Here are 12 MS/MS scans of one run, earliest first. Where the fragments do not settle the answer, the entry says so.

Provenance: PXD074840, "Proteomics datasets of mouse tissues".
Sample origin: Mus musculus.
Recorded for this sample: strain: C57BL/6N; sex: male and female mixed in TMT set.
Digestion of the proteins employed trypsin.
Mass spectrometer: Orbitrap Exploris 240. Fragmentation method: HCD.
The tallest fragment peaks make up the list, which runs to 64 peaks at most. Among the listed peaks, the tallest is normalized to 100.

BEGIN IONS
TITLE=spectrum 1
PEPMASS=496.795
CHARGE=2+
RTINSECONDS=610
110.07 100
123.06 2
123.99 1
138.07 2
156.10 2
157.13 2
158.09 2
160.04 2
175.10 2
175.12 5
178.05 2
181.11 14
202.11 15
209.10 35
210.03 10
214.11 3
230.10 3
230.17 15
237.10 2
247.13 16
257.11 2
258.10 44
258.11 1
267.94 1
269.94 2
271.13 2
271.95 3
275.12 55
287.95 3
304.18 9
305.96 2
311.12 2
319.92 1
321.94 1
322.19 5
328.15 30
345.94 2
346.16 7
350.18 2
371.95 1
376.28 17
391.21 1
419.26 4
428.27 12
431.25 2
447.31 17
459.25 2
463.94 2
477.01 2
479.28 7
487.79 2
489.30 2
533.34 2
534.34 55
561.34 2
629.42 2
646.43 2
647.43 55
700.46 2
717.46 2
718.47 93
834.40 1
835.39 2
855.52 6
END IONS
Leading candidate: HHAISAK[TMT6plex], 0.99
Ions assigned: {"376.28": "y1", "447.31": "y2", "534.34": "y3", "647.43": "y4", "718.47": "y5", "855.52": "y6", "428.27": "y6^2", "275.12": "b2", "346.16": "b3", "459.25": "b4", "629.42": "y4-H2O", "700.46": "y5-H2O", "419.26": "y6-H2O^2", "257.11": "b2-H2O", "328.15": "b3-H2O", "247.13": "a2", "431.25": "a4", "487.79": "p-H2O^2", "181.11": "internal-HA-CO", "209.10": "internal-HA", "322.19": "internal-HAI", "110.07": "imm. H", "230.17": "tag ion"}

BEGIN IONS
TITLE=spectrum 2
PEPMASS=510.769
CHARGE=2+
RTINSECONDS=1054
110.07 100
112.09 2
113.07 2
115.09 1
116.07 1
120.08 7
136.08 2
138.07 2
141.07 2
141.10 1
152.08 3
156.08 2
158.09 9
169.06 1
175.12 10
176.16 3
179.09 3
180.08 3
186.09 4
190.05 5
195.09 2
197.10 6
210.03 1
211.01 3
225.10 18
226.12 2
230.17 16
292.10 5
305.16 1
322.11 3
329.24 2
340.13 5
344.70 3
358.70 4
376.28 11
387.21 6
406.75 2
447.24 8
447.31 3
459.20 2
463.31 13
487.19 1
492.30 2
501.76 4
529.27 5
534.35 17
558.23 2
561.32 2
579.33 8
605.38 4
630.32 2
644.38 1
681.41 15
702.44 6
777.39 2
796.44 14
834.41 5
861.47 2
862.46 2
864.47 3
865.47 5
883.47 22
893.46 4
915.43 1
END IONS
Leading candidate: HSDFASK[TMT6plex], 0.99
Ions assigned: {"376.28": "y1", "463.31": "y2", "534.35": "y3", "681.41": "y4", "796.44": "y5", "883.47": "y6", "225.10": "b2", "340.13": "b3", "487.19": "b4", "558.23": "b5", "865.47": "y6-H2O", "322.11": "b3-H2O", "197.10": "a2", "459.20": "a4", "501.76": "p-H2O^2", "110.07": "imm. H", "120.08": "imm. F", "230.17": "tag ion"}

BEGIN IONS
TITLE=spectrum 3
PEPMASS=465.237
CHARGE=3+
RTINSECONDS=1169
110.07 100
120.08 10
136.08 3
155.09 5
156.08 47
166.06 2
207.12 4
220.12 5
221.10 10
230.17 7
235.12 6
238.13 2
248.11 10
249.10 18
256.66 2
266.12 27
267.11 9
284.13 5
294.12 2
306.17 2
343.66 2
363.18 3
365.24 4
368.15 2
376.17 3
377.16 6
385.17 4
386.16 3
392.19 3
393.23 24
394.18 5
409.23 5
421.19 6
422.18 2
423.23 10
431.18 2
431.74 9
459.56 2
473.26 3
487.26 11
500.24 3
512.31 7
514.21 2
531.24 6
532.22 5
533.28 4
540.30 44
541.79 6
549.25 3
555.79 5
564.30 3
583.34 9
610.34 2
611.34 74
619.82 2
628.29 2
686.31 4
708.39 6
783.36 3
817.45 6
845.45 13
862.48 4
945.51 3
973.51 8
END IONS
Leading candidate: no reliable match

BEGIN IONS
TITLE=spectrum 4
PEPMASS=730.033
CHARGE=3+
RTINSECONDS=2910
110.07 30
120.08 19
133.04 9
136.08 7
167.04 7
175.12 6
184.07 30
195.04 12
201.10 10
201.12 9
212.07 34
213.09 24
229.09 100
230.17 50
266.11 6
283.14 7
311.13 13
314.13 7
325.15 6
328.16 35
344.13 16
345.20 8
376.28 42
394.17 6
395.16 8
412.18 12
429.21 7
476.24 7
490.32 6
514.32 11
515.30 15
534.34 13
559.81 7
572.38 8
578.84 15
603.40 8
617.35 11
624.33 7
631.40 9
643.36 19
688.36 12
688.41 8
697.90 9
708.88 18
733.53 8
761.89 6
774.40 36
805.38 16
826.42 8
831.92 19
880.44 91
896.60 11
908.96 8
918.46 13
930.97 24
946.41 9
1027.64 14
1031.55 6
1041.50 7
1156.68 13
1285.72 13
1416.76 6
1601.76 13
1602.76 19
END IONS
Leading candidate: NNVTPDMMEEMYK[TMT6plex]K[TMT6plex], 0.99
Ions assigned: {"376.28": "y1", "733.53": "y2", "896.60": "y3", "1027.64": "y4", "514.32": "y4^2", "1156.68": "y5", "578.84": "y5^2", "1285.72": "y6", "643.36": "y6^2", "1416.76": "y7", "708.88": "y7^2", "774.40": "y8^2", "831.92": "y9^2", "880.44": "y10^2", "930.97": "y11^2", "229.09": "b2", "328.16": "b3", "429.21": "b4", "212.07": "b2-NH3", "311.13": "b3-NH3", "412.18": "b4-NH3", "201.10": "a2", "201.12": "internal-VT", "213.09": "internal-PD", "314.13": "internal-TPD", "344.13": "internal-PDM", "136.08": "imm. Y", "230.17": "tag ion"}

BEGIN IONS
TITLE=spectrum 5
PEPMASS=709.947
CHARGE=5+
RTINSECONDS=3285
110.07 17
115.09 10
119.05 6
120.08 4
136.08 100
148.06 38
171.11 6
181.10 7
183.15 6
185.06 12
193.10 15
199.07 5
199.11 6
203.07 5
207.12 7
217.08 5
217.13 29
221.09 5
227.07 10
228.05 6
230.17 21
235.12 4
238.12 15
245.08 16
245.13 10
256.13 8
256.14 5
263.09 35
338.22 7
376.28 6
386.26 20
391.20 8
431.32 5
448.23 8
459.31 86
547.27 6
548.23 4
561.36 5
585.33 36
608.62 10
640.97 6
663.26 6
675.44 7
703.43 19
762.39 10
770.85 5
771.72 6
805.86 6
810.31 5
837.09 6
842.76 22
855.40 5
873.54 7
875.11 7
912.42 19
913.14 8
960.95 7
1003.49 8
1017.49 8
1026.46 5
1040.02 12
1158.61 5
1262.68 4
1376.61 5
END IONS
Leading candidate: TK[TMT6plex]PFPWGDGNHTLFHNPHVNPLPTGYEDE, 0.90
Ions assigned: {"148.06": "y1", "263.09": "y2", "810.31": "y7", "459.31": "b2", "703.43": "b4", "1158.61": "b8", "1040.02": "b16^2", "771.72": "b18^3", "842.76": "b20^3", "875.11": "b21^3", "245.08": "y2-H2O", "431.32": "a2", "675.44": "a4", "171.11": "internal-PT-CO", "181.10": "internal-PT-H2O", "193.10": "internal-GY-CO", "199.11": "internal-PT", "207.12": "internal-PH-CO", "217.13": "internal-PF-CO", "221.09": "internal-GY", "235.12": "internal-PH", "238.12": "internal-PTG-H2O", "245.13": "internal-PF", "256.13": "internal-PTG", "448.23": "internal-NPHV", "548.23": "internal-PTGYE", "663.26": "internal-PTGYED", "110.07": "imm. H", "120.08": "imm. F", "136.08": "imm. Y", "230.17": "tag ion"}

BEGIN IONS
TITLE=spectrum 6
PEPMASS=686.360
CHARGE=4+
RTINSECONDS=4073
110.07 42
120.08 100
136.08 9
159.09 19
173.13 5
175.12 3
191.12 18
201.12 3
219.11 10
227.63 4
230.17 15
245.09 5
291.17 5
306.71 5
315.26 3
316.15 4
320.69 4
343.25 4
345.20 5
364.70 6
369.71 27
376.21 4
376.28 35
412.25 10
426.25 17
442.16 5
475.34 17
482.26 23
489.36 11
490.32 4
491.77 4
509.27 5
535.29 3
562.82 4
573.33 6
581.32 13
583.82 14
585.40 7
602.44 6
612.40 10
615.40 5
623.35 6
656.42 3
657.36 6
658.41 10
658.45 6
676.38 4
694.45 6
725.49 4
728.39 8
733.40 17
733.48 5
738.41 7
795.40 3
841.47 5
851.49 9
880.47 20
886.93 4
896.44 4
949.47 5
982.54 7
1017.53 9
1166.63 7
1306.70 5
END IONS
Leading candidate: FASLDVTHAALVNSLWHFGGNEK[TMT6plex], 0.90
Ions assigned: {"376.28": "y1", "676.38": "y4", "733.40": "y5", "880.47": "y6", "1017.53": "y7", "509.27": "y7^2", "219.11": "b2", "191.12": "a2", "173.13": "internal-SL-CO", "201.12": "internal-SL", "316.15": "internal-SLD", "110.07": "imm. H", "120.08": "imm. F", "159.09": "imm. W", "230.17": "tag ion"}

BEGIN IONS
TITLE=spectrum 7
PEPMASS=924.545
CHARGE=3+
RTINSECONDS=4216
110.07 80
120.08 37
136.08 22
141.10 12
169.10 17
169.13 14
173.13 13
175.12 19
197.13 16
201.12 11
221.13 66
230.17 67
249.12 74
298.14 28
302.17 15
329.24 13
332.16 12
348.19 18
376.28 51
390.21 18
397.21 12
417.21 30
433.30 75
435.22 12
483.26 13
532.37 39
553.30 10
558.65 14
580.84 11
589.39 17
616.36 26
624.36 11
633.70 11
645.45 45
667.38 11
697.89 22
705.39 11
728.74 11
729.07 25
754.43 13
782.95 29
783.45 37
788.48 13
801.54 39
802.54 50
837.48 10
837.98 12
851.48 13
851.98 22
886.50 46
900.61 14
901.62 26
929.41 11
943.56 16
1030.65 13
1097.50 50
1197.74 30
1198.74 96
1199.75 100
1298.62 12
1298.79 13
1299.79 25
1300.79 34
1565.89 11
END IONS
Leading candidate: [TMT6plex]-VISELN[Deamidated]GK[TMT6plex]NIEDVIAQGVGK[TMT6plex], 0.75; alternatively anything else, 0.25
Ions assigned: {"376.28": "y1", "433.30": "y2", "532.37": "y3", "589.39": "y4", "788.48": "y6", "943.56": "y14^2", "329.24": "b1", "886.50": "b6", "1300.79": "b8", "230.17": "tag ion"}

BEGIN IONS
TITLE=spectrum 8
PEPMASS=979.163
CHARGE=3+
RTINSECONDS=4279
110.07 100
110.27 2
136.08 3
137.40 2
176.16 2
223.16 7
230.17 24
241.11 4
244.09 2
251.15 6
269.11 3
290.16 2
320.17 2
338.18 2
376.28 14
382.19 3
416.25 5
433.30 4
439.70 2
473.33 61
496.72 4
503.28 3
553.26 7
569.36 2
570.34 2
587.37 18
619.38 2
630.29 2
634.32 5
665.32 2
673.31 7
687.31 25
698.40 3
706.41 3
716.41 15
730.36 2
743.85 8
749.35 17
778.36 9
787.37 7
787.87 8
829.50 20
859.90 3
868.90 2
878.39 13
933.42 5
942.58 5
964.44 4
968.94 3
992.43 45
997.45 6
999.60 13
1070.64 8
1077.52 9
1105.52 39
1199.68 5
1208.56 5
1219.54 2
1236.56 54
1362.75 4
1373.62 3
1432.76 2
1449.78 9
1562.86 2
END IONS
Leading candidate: [TMT6plex]-WSMDENLMHISYEAGILENPK[TMT6plex], 0.99
Ions assigned: {"376.28": "y1", "473.33": "y2", "587.37": "y3", "716.41": "y4", "829.50": "y5", "942.58": "y6", "999.60": "y7", "1070.64": "y8", "1199.68": "y9", "1362.75": "y10", "1449.78": "y11", "1562.86": "y12", "416.25": "b1", "503.28": "b2", "634.32": "b3", "749.35": "b4", "878.39": "b5", "992.43": "b6", "1105.52": "b7", "1236.56": "b8", "1373.62": "b9", "687.31": "b9^2", "743.85": "b10^2", "787.37": "b11^2", "868.90": "b12^2", "933.42": "b13^2", "968.94": "b14^2", "997.45": "b15^2", "569.36": "y3-H2O", "570.34": "y3-NH3", "698.40": "y4-H2O", "1432.76": "y11-NH3", "1219.54": "b8-NH3", "778.36": "b11-H2O^2", "859.90": "b12-H2O^2", "964.44": "a6", "1077.52": "a7", "1208.56": "a8", "223.16": "internal-HI-CO", "241.11": "internal-MH-CO", "244.09": "internal-EN", "251.15": "internal-HI", "269.11": "internal-MH", "320.17": "internal-HIS-H2O", "338.18": "internal-HIS", "382.19": "internal-LMH", "110.07": "imm. H", "136.08": "imm. Y", "230.17": "tag ion", "787.87": "b11^2 M+1"}

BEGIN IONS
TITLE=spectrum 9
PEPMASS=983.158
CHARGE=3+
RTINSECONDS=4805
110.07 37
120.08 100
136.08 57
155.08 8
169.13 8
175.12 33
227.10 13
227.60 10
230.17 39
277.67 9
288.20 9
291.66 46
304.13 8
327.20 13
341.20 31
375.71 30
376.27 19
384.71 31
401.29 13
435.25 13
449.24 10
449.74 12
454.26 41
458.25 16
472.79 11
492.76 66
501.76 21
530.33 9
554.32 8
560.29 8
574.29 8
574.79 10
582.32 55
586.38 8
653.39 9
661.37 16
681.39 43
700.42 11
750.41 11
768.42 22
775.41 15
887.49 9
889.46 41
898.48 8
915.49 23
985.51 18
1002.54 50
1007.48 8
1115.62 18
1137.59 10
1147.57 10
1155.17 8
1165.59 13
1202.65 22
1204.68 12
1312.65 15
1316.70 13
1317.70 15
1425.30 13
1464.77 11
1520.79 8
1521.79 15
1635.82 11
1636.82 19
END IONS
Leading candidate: [TMT6plex]-SHQVSFSYFN[Deamidated]GFNSLLNNMELIR, 0.90; alternatively [TMT6plex]-SHQVSFSYFNGFN[Deamidated]SLLNNMELIR, 0.05
Too few site-determining ions to place the modification firmly.
Ions assigned (best match): {"175.12": "y1", "288.20": "y2", "401.29": "y3", "530.33": "y4", "661.37": "y5", "775.41": "y6", "889.46": "y7", "1115.62": "y9", "1202.65": "y10", "1316.70": "y11", "1520.79": "y13", "1635.82": "y14", "454.26": "b2", "582.32": "b3", "291.66": "b3^2", "681.39": "b4", "341.20": "b4^2", "768.42": "b5", "384.71": "b5^2", "915.49": "b6", "458.25": "b6^2", "501.76": "b7^2", "1165.59": "b8", "1312.65": "b9", "750.41": "b5-H2O", "375.71": "b5-H2O^2", "449.24": "b6-H2O^2", "492.76": "b7-H2O^2", "1147.57": "b8-H2O", "574.29": "b8-H2O^2", "554.32": "a3", "653.39": "a4", "887.49": "a6", "1137.59": "a8", "110.07": "imm. H", "120.08": "imm. F", "136.08": "imm. Y", "230.17": "tag ion", "449.74": "b6-H2O^2 M+1", "574.79": "b8-H2O^2 M+1", "1317.70": "y11 M+1", "1636.82": "y14 M+1"}

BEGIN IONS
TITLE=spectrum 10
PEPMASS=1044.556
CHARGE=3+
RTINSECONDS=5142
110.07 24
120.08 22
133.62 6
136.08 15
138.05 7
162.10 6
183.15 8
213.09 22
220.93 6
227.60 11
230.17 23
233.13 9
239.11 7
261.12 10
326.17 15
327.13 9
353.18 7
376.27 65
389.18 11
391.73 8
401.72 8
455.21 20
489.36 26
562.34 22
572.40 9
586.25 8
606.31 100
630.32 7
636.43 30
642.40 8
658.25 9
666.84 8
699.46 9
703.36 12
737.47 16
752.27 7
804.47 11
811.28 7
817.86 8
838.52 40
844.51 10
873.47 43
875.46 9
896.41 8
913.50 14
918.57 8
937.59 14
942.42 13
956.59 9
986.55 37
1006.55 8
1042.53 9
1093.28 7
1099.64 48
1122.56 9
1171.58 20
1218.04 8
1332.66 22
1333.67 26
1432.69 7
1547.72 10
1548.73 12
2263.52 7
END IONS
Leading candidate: [TMT6plex]-VIEAC[Carbamidomethyl]ALLPDLEMLPGGDMAEIGEK[TMT6plex] via the M+2 peak, 0.90
Ions assigned: {"376.27": "y1", "562.34": "y3", "804.47": "y5", "1006.55": "y7", "1332.66": "y11", "666.84": "y11^2", "642.40": "b4", "873.47": "b6", "986.55": "b7", "1099.64": "b8", "326.17": "internal-LPD", "327.13": "internal-PGGD", "455.21": "internal-PDLE", "586.25": "internal-PDLEM", "230.17": "tag ion", "1333.67": "y11 M+1"}

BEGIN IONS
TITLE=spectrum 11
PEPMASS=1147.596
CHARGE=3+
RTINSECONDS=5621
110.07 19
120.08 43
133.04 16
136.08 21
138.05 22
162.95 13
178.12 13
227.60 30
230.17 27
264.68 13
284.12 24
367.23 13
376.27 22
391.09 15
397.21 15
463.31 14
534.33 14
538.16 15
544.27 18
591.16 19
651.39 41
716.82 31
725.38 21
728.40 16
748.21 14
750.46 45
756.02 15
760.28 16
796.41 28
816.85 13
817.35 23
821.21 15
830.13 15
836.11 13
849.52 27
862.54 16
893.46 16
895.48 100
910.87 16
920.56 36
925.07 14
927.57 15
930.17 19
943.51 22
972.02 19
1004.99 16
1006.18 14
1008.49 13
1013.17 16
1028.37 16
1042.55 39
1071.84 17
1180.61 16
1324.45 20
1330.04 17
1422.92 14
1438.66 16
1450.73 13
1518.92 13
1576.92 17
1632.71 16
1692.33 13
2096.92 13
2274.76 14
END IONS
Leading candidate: [TMT6plex]-HATGEAVFC[Carbamidomethyl]DDMSVLPGELFLAVVTSSK[TMT6plex] via the M+2 peak, 0.99
Ions assigned: {"376.27": "y1", "463.31": "y2", "651.39": "y4", "750.46": "y5", "849.52": "y6", "920.56": "y7", "1576.92": "y13", "1450.73": "y25^2", "367.23": "b1", "725.38": "b5", "796.41": "b6", "895.48": "b7", "1042.55": "b8", "716.82": "b11^2", "1632.71": "b13-H2O", "816.85": "b13-H2O^2", "284.12": "internal-PGE", "391.09": "internal-C[Carbamidomethyl]DD", "397.21": "internal-LPGE", "538.16": "internal-FC[Carbamidomethyl]DD", "544.27": "internal-PGELF", "110.07": "imm. H", "120.08": "imm. F", "133.04": "imm. C(cam)", "230.17": "tag ion", "817.35": "b13-H2O^2 M+1"}

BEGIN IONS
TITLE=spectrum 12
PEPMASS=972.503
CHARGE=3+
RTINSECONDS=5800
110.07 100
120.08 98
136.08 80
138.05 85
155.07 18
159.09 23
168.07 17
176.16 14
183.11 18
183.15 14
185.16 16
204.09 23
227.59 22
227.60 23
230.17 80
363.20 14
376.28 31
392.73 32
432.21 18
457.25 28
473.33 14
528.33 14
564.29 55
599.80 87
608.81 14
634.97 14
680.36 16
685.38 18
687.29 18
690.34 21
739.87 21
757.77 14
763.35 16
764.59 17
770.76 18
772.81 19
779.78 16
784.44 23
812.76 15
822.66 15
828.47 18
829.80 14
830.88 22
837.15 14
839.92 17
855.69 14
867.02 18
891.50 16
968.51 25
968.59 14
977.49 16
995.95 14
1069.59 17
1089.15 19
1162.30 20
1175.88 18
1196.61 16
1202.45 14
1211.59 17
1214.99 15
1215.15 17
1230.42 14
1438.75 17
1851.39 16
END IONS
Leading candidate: [TMT6plex]-APSAEVEMTAYVLLAYLTSESSRPT, 0.60; alternatively anything else, 0.40
Ions assigned: {"763.35": "y7", "977.49": "y9", "1211.59": "y11", "685.38": "b5", "784.44": "b6", "136.08": "imm. Y", "230.17": "tag ion"}